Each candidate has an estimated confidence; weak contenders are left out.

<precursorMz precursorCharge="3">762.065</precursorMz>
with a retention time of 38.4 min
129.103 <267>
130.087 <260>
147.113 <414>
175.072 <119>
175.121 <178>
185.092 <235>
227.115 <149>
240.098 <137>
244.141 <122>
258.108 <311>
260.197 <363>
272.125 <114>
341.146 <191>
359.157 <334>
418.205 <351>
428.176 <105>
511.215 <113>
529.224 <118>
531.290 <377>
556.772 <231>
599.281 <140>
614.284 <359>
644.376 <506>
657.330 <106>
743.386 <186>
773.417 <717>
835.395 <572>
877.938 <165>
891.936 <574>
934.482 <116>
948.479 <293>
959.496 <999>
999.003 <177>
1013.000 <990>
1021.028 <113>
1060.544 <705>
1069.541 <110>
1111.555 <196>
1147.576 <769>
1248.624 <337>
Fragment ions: y1+ (147.113); y2+ (260.197); y19++ (1021.028); b2+ (244.141); b5+ (599.281); b9++ (556.772); b10++ (614.284); b16++ (835.395); b17++ (891.936); b18++ (948.479); b19++ (1013.000); b20++ (1069.541); y1-H2O+ (129.103); y1-NH3+ (130.087); b2-NH3+ (227.115); b20-H2O++ (1060.544); internal DVG (272.125)
Possible peptides:
1. SRPEELREDDVGTGAGLLEIK (90%)
Modified residues: none | Elemental formula: C96H162N28O36 | Calculated monoisotopic mass: 2283.1707 Da | Backbone bonds with an ion: 9 of 20 | Taxon: Homo sapiens | Neutral mass: 2283.173 Da | Peptide ends: one end was not made by the enzyme

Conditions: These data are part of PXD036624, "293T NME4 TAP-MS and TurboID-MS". The sample originates from Homo sapiens. Proteins were cut into peptides with trypsin. Mass spectrometer: Q Exactive HF. Fragmentation method: HCD.